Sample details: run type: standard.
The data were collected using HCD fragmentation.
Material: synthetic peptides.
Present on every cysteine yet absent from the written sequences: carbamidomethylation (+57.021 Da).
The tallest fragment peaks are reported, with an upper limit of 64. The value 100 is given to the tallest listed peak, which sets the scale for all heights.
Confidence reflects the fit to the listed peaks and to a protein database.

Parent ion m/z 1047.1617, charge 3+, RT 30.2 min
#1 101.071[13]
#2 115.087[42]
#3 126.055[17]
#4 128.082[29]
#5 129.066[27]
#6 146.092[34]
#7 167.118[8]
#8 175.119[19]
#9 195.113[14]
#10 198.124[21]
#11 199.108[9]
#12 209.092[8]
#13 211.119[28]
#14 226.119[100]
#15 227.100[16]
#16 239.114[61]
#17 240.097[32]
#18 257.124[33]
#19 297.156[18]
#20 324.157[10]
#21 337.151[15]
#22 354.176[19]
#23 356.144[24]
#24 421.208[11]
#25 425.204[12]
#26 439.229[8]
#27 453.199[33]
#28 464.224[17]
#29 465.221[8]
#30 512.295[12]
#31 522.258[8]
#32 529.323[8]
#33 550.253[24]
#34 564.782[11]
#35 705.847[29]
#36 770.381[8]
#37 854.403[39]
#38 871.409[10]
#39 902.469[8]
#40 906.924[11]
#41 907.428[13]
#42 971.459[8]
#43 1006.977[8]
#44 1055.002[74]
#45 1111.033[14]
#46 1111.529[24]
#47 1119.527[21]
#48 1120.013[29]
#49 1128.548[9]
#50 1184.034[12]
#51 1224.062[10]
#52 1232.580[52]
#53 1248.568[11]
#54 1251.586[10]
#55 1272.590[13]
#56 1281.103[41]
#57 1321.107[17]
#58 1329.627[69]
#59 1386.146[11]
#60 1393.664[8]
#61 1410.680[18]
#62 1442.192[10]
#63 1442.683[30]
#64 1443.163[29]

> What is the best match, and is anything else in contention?
QQPQPPPEEPAQAAMEGPQPENMQPRTR
Confidence in the match: 99%
Runners-up: none close

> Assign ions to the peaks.
| m/z | ion |
|---|---|
| 226.119 | QP internal |
| 1055.002 | y19(2+) |
| 1329.627 | y24(2+) |
| 239.114 | b2-18 |
| 1232.580 | y22(2+) |
| 1281.103 | y23(2+) |
| 453.199 | PPEE internal |
| 257.124 | b2 |
| 240.097 | b2-17 |
| 1442.683 | y26(2+) M+1 |
| 705.847 | y12(2+) |
| 550.253 | PPPEE internal |
| 1111.529 | y9-17 |
| 356.144 | PEE internal |
| 1119.527 | y20(2+) |
| 198.124 | QP-28 internal |
| 175.119 | y1 |
| 354.176 | b3 |
| 1410.680 | y12 |
| 297.156 | PAQ internal |
| 1321.107 | y24-17(2+) |
| 464.224 | b4-18 |
| 337.151 | b3-17 |
| 195.113 | PP internal |
| 907.428 | y16(2+) M+1 |
| 1272.590 | y23-17(2+) |
| 101.071 | a1 |
| 1184.034 | y21(2+) |
| 512.295 | y4-17 |
| 421.208 | PPPE internal |
| 564.782 | y9(2+) |
| 906.924 | y16(2+) |
| 871.409 | y15(2+) |
| 324.157 | PPE internal |
| 1442.192 | y26(2+) |
| 1224.062 | y22-17(2+) |
| 1128.548 | b10 |
| 902.469 | y7 |
| 1393.664 | y25(2+) |
| 529.323 | y4 |
| 167.118 | PP-28 internal |
| 770.381 | y13(2+) |
| 439.229 | PAQAA internal |

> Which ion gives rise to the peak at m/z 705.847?
It is y12(2+) at m/z 705.847: the last 12 residues (GPQPENMQPRTR), charge 2+.

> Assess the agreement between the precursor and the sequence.
Theory gives m/z 1047.1610; the error is then +0.7 ppm.

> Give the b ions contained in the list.
b2, b3 and b10.

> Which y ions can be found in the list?
y1, y4, y7, y9, y12, y13, y15, y16, y19, y20, y21, y22, y23, y24, y25 and y26.